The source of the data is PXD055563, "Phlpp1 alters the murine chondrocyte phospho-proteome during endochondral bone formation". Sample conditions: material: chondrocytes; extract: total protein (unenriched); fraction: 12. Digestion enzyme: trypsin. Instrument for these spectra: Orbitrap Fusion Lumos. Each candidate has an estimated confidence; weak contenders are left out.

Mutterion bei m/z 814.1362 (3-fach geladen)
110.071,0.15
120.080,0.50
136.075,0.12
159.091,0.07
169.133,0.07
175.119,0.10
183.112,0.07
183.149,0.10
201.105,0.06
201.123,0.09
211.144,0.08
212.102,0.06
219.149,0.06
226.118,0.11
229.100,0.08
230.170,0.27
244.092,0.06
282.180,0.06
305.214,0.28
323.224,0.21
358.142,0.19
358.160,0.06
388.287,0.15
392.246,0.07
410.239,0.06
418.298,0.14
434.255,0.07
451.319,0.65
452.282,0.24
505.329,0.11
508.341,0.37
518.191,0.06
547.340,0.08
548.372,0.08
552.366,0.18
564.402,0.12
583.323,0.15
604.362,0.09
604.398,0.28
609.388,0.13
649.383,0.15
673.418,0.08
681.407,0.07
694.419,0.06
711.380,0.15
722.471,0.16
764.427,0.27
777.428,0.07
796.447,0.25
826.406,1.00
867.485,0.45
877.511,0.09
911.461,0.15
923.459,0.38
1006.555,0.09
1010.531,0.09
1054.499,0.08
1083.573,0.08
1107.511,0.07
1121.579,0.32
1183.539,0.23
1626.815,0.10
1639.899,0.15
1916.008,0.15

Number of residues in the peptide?
Peptide length = 17 residues.

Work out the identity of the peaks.
451.319 y1 +K(tmtpro), 508.341 y2 +G, 609.388 y3 +T, 722.471 y4 +L, 392.246 b1 +(tmtpro)-S, 505.329 b2 +I, 604.398 b3 +V, 764.427 b4 +C(cam), 877.511 b5 +L, 1006.555 b6 +E, 1121.579 b7 +D, 358.160 internal-LED, 518.191 internal-C(cam)LED, 305.214 whole tag

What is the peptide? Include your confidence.
(tmtpro)-SIVC(cam)LEDLQVGTVLTGK(tmtpro)
Confidence in the match: 99%
Apparently also in the isolation window: (tmtpro)-FMQDPMEVFVDDETK(tmtpro), charge 3, m/z 813.74; its peaks: 552.366 y2, 583.323 b2, 681.407 y3, 711.380 b3, 826.406 b4, 911.461 y5, 923.459 b5, 1010.531 y6, 1054.499 b6, 1183.539 b7